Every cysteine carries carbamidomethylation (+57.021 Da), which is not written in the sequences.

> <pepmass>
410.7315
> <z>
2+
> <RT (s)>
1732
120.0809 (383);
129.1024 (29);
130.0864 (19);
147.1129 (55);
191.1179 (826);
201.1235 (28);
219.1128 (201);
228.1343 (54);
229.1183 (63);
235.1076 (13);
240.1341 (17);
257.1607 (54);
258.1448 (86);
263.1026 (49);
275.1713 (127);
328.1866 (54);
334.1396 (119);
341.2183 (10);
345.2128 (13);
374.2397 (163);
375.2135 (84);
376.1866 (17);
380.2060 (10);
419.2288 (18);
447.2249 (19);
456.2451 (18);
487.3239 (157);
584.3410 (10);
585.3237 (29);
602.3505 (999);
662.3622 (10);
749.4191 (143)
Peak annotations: 120.0809 imm F; 129.1024 y1-H2O; 130.0864 y1-NH3; 147.1129 y1; 191.1179 a2; 201.1235 int(DI-CO); 219.1128 b2; 228.1343 int(VQ); 229.1183 int(DI); 235.1076 int(FD-CO); 257.1607 y2-H2O; 258.1448 y2-NH3; 263.1026 int(FD); 275.1713 y2; 328.1866 int(DIV); 334.1396 b3; 341.2183 int(IVQ); 374.2397 y3; 375.2135 y6^2; 376.1866 int(FDI); 419.2288 a4; 447.2249 b4; 456.2451 int(DIVQ); 487.3239 y4; 584.3410 y5-H2O; 585.3237 y5-NH3; 602.3505 y5; 749.4191 y6
Putative peptide: AFDIVQK, 0.99
Chemical formula: C38H61N9O11 | Precursor error: -0.7 ppm | Matched intensity: 99% | Bonds covered: 6 of 6 | Measured neutral mass: 819.448 Da | Residues the ladder does not order: none

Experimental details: The sample: run type: standard. The technique used to fragment the peptides was HCD. The peptides are synthetic standards.